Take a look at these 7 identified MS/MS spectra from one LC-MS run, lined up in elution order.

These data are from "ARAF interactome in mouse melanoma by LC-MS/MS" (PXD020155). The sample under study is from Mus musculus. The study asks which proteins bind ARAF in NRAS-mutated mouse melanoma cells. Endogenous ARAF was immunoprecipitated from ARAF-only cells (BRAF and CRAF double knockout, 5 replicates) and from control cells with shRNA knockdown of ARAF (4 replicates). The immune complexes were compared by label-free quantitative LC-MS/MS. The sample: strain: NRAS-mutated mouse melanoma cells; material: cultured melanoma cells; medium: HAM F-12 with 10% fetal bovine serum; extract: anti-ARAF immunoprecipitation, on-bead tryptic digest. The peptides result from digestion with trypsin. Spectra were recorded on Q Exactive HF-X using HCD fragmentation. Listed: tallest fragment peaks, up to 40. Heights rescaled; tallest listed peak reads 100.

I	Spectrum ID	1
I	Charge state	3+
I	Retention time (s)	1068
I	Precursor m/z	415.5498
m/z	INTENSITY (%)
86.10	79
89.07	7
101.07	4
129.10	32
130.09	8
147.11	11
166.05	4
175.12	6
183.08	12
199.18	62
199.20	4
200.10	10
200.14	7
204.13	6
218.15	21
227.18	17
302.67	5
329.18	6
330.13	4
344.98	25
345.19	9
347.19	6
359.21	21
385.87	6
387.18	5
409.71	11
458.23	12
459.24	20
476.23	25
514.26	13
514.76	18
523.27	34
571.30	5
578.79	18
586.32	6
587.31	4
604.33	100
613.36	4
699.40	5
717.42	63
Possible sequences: {"AQQVEAAERSR": "99%"}
Modifications: none | Chemical formula: C49H85N19O19 | Precursor error: +0.5 ppm | Intensity explained: 22% | Protein: Plectin (Plec, Q9QXS1) | Location: 1582-1592
Ion assignments: 101.07: immonium Q; 175.12: y1; 183.08: b2-NH3; 200.10: b2; 345.19: y6 2+; 409.71: y7 2+; 459.24: y8 2+; 514.26: y9-H2O 2+; 514.76: y9-NH3 2+; 523.27: y9 2+; 578.79: y10-NH3 2+; 587.31: y10 2+

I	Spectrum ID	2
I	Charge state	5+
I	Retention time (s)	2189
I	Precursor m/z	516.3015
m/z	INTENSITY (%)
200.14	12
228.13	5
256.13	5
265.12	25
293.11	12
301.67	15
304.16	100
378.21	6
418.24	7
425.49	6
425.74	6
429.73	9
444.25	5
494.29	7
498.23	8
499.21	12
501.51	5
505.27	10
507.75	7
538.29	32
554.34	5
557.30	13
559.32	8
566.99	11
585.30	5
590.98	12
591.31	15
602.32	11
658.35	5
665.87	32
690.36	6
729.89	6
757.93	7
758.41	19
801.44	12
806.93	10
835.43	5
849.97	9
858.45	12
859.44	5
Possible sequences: {"NLNKPIKAPSALPPRLQHPSSGVR": "90%"}
Modifications: none | Chemical formula: C114H193N37O31 | Precursor error: +1.9 ppm | Intensity explained: 29% | Protein: OTU domain-containing protein 4 (Otud4, B2RRE7) | Location: 364-387
Ion assignments: 200.14: a2; 228.13: b2; 256.13: internal APS; 301.67: y6 2+; 418.24: y4; 444.25: y12 3+; 505.27: y5; 559.32: b11-NH3 2+; 566.99: y16 3+; 602.32: y6; 665.87: y12 2+; 757.93: y14 2+; 801.44: y15 2+; 849.97: y16 2+

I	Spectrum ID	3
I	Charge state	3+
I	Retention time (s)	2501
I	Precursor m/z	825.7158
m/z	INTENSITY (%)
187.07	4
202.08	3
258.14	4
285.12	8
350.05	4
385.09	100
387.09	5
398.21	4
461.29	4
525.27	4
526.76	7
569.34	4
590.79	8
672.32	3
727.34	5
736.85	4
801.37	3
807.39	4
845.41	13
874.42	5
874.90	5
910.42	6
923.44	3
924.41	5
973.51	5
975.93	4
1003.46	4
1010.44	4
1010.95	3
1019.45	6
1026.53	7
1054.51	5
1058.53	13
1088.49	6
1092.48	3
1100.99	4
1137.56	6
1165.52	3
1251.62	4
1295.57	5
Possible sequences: {"GELSEDRHKQYEEFAMSYQK": "99%"}
Modifications: none | Chemical formula: C107H159N29O37S | Precursor error: +3.4 ppm | Intensity explained: 35% | Protein: Regulator of nonsense transcripts 2 (Upf2, A2AT37) | Location: 388-407
Ion assignments: 187.07: b2; 258.14: y2-NH3; 525.27: y4; 526.76: b9 2+; 590.79: b10 2+; 672.32: b11 2+; 727.34: y6; 736.85: b12 2+; 801.37: b13 2+; 874.42: y7; 874.90: b14 2+; 910.42: b15 2+; 924.41: b8; 975.93: b16 2+; 1003.46: y8; 1010.44: b17-H2O 2+; 1010.95: b17-NH3 2+; 1019.45: b17 2+; 1088.49: y17 2+; 1092.48: b18-NH3 2+; 1100.99: b18 2+; 1295.57: y10

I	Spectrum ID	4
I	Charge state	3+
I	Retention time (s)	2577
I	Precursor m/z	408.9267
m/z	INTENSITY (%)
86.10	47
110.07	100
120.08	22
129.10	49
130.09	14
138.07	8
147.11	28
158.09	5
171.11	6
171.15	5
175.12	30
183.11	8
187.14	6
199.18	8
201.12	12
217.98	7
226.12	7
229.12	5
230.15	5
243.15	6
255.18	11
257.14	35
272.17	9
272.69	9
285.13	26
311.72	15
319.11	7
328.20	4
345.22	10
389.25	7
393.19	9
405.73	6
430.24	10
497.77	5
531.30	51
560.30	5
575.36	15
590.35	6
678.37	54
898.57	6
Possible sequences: {"NVLSLPIVNKK": "90%"}
Modifications: none | Chemical formula: C56H101N15O15 | Precursor error: -1.5 ppm | Intensity explained: 22% | Protein: Cone cGMP-specific 3',5'-cyclic phosphodiesterase subunit alpha' (Pde6c, Q91ZQ1) | Location: 386-396
Ion assignments: 86.10: immonium L/I; 129.10: y1-H2O; 130.09: y1-NH3; 147.11: y1; 389.25: y3; 898.57: y8

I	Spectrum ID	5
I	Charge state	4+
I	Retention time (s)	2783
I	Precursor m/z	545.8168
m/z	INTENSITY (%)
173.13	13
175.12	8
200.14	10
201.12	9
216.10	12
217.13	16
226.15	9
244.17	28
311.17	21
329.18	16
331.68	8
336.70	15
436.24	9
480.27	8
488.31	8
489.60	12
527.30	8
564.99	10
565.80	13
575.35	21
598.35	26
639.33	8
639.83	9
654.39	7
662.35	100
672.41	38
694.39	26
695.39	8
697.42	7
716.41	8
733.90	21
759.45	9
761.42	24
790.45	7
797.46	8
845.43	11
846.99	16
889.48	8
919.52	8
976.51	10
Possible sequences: {"VPRPTEGSHLRVHILPFPK": "90%"}
Modifications: none | Chemical formula: C101H162N30O24 | Precursor error: +0.1 ppm | Intensity explained: 26% | Protein: Myotubularin-related protein 13 (Sbf2, E9PXF8) | Location: 477-495
Ion assignments: 217.13: b4-NH3 2+; 226.15: y2-H2O; 244.17: y2; 489.60: b13 3+; 527.30: b14 3+; 564.99: b15 3+; 694.39: y18 3+; 697.42: y6-NH3; 733.90: b13 2+; 790.45: b14 2+; 846.99: b15 2+

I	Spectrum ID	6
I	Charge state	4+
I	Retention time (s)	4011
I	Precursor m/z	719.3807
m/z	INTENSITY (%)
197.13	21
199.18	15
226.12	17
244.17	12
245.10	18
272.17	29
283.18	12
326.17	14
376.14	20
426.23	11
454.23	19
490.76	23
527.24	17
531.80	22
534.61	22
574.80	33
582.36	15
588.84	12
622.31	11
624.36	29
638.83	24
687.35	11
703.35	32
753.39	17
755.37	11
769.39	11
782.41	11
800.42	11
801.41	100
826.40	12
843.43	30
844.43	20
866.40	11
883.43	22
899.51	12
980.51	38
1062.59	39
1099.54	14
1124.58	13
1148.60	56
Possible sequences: {"ILGGQLMSVSSSLPVEGAPAPQMPHSRK": "90%"}
Modifications: none | Chemical formula: C124H208N36O38S2 | Precursor error: +1.6 ppm | Intensity explained: 56% | Protein: 3'-5' exoribonuclease 1 (Eri1, Q7TMF2) | Location: 318-345
Ion assignments: 197.13: internal PV; 199.18: a2; 226.12: internal PQ; 326.17: internal PVE; 454.23: internal PVEGA; 490.76: y8 2+; 534.61: y15 3+; 574.80: y10 2+; 582.36: b6; 624.36: y5; 638.83: y12 2+; 703.35: y13 2+; 782.41: b8-H2O; 801.41: y15 2+; 899.51: b9; 980.51: y8; 1148.60: y10

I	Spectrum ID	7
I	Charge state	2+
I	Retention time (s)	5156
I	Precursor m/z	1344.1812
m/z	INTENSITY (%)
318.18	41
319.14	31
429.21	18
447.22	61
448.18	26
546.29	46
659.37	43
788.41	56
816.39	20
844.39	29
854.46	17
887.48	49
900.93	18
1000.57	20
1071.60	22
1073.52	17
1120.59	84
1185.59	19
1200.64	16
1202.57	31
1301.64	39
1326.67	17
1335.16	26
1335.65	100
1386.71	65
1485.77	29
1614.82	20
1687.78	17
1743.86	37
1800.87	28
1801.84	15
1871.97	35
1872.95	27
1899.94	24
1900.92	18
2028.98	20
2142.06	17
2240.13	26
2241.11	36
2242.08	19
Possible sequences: {"NGFEPASLKEEVGEEAIVELVENGK": "99%"}
Modifications: none | Chemical formula: C117H187N29O43 | Precursor error: +5.2 ppm | Intensity explained: 87% | Protein: Myosin-9 (Myh9, Q8VDD5) | Location: 39-63
Ion assignments: 318.18: y3; 319.14: b3; 429.21: y4-H2O; 447.22: y4; 546.29: y5; 659.37: y6; 788.41: y7; 816.39: b8; 844.39: b16 2+; 887.48: y8; 900.93: b17 2+; 1000.57: y9; 1071.60: y10; 1073.52: b10; 1120.59: y21 2+; 1185.59: b22 2+; 1200.64: y11; 1202.57: b11; 1301.64: b12; 1335.16: p-H2O 2+; 1335.65: p-NH3 2+; 1386.71: y13; 1485.77: y14; 1614.82: y15; 1687.78: b16; 1743.86: y16; 1800.87: b17; 1871.97: y17; 1899.94: b18; 2028.98: b19; 2142.06: b20; 2241.11: b21